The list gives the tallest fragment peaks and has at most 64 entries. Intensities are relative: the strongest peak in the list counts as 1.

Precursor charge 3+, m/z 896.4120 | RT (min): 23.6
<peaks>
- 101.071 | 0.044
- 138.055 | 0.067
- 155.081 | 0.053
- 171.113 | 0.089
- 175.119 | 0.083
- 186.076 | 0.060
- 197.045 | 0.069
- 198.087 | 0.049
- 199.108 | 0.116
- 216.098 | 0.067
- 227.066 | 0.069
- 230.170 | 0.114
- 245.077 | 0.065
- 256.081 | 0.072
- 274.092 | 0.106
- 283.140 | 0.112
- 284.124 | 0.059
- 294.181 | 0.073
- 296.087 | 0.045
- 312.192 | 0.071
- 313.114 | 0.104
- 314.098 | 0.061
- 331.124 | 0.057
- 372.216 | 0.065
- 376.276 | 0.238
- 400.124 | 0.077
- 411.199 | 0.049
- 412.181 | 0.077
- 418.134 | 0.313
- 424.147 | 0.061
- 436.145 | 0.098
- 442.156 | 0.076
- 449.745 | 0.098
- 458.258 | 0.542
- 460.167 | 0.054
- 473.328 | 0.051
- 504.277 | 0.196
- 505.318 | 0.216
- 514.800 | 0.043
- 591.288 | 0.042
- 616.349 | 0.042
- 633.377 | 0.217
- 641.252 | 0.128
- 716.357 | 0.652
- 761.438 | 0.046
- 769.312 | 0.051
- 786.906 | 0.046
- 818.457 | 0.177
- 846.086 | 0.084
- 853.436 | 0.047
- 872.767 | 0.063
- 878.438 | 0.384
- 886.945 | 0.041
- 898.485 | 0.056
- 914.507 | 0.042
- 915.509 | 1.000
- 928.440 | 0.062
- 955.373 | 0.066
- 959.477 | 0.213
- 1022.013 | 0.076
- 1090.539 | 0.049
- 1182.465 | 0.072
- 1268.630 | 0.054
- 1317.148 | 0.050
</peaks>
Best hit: EDSQPGEQNDQGETGSLPGQQEK[TMT6plex] (confidence 90%)
Mods: a TMT 6/10/11-plex tag on K23; Mass error: -0.6 ppm; Taxon: Homo sapiens; Observed mass: 2686.214 Da
Ions assigned:
y(6) 915.509
y(6)++ 458.258
y(1) 376.276
y(3) 633.377
y(2) 505.318
y(5) 818.457
internal-PGEQND 641.252
intact tag 230.170
internal-QPG 283.140
internal-DSQ-H2O 313.114
y(6)-NH3++ 449.745
internal-QPGE 412.181
b(4)-H2O 442.156
b(2)-H2O 227.066
y(4)-H2O++ 372.216
b(2) 245.077
b(3)-H2O 314.098
internal-PGE 284.124
internal-DSQ 331.124
y(6)-NH3 898.485
b(4) 460.167
internal-PGQQ 411.199
y(4) 761.438
immonium Q 101.071
y(7)++ 514.800
y(3)-NH3 616.349

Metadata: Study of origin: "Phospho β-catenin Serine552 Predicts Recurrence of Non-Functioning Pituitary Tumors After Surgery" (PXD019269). Derived from Homo sapiens. Phosphoproteomic comparison of non-functioning pituitary neuroendocrine tumours grouped as non-invasive/non-recurrent, invasive and recurrent, aiming to find phosphorylation markers of recurrence after surgery. Tumour lysates were pooled per subgroup, TMT 4-plex labelled, combined, fractionated into 12 fractions and each fraction run in duplicate. Recorded for this sample: material: pituitary tumour tissue; clinical group: non-functioning pituitary tumour; extract: TiO2 phosphopeptide enrichment; tmt channels: non-invasive/non-recurrent (126), invasive (127, 129), recurrent (130); fraction: bRPLC fraction 10. Digestion enzyme: trypsin. The peptide ions were fragmented by HCD; the mass spectrometer was LTQ Orbitrap.